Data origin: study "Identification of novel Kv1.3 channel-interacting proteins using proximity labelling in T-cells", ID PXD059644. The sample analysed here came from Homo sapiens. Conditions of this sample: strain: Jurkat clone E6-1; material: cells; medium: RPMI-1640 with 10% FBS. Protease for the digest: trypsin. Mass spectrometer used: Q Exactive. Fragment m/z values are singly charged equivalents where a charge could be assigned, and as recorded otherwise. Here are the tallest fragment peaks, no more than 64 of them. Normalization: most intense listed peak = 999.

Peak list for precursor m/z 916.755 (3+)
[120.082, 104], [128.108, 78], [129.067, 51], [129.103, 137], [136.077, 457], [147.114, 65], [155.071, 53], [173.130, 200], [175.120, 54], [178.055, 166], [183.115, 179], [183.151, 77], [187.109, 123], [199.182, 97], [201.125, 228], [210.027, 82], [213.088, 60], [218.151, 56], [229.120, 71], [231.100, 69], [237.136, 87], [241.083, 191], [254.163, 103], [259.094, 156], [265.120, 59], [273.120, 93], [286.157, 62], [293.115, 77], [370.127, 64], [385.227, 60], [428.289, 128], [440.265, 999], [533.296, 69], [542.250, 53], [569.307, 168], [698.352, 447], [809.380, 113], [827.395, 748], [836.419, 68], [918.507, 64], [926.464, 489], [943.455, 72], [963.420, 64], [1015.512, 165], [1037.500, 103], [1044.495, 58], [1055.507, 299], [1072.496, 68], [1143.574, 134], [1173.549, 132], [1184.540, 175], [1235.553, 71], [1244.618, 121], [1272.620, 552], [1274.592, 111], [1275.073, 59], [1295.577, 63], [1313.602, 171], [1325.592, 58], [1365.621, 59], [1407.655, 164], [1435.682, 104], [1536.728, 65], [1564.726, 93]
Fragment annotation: immonium Y at 136.077, a2 at 173.130, b2-H2O at 183.115, y2 at 187.109, b2 at 201.125, internal TE-H2O at 213.088, internal EV at 229.120, internal TE at 231.100, internal EE-H2O at 241.083, internal PR at 254.163, internal EE at 259.094, internal EY-CO at 265.120, internal EY at 293.115, y4 at 440.265, y5 at 569.307, y6 at 698.352, y7-H2O at 809.380, y7 at 827.395, y8 at 926.464, b9 at 1015.512, y9-H2O at 1037.500, y9 at 1055.507, b10 at 1143.574, a11 at 1244.618, b11 at 1272.620, y11-H2O at 1295.577, y11 at 1313.602, b12 at 1435.682, a13 at 1536.728, b13 at 1564.726
Peptide: VTEGTIREEQEYEEEVEEEPRPA 0.99
Chemical formula: C115H178N30O48 | Monoisotopic mass: 2747.2410 Da | Bonds covered: 13 of 22 | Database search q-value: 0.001 | Source protein: Band 4.1-like protein 2 (EPB41L2, O43491) | Protein positions: 762-784 | Termini: one end was not made by the enzyme | Residues whose order the peaks leave open: V1-T2, E3-E9, P20-R21, P22-A23